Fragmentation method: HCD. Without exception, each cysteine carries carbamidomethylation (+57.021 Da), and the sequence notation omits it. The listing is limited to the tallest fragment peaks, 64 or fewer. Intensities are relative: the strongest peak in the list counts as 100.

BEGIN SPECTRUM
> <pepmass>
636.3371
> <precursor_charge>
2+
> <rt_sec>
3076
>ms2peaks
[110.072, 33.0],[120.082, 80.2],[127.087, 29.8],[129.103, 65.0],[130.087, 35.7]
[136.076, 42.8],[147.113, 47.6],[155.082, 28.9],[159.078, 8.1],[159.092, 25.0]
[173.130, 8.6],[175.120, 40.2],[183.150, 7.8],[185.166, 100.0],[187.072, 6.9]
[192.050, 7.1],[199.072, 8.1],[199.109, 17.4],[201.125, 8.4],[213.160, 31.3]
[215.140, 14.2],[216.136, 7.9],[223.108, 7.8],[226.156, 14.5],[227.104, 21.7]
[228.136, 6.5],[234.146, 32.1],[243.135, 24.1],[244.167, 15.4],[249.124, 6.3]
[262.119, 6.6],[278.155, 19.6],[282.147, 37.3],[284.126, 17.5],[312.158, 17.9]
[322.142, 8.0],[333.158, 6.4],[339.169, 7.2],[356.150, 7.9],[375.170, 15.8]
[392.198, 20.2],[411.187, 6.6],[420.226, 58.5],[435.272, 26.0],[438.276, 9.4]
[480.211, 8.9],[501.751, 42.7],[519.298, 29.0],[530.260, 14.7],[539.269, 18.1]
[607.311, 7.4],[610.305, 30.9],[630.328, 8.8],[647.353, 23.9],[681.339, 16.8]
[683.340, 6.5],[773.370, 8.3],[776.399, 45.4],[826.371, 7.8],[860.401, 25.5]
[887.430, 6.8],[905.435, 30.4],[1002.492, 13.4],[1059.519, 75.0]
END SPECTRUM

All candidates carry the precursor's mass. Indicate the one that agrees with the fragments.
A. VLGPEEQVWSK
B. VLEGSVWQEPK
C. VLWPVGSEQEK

Answer: A
In terms of matched b and y ions, the counts are 12 for A, 5 for B and 4 for C.

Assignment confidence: confident
Peak identities: 127.087 [internal GP-CO], 129.103 [y(1)-H2O], 130.087 [y(1)-NH3], 147.113 [y(1)], 155.082 [internal GP], 159.092 [immonium W], 185.166 [a(2)], 199.109 [internal PE-CO], 213.160 [b(2)], 216.136 [y(2)-H2O], 227.104 [internal PE], 228.136 [internal QV], 234.146 [y(2)], 284.126 [internal GPE], 356.150 [internal PEE], 420.226 [y(3)], 501.751 [y(8)++], 519.298 [y(4)], 530.260 [y(9)++], 607.311 [b(6)-H2O], 630.328 [y(5)-NH3], 647.353 [y(5)], 776.399 [y(6)], 887.430 [y(7)-H2O], 905.435 [y(7)], 1002.492 [y(8)], 1059.519 [y(9)]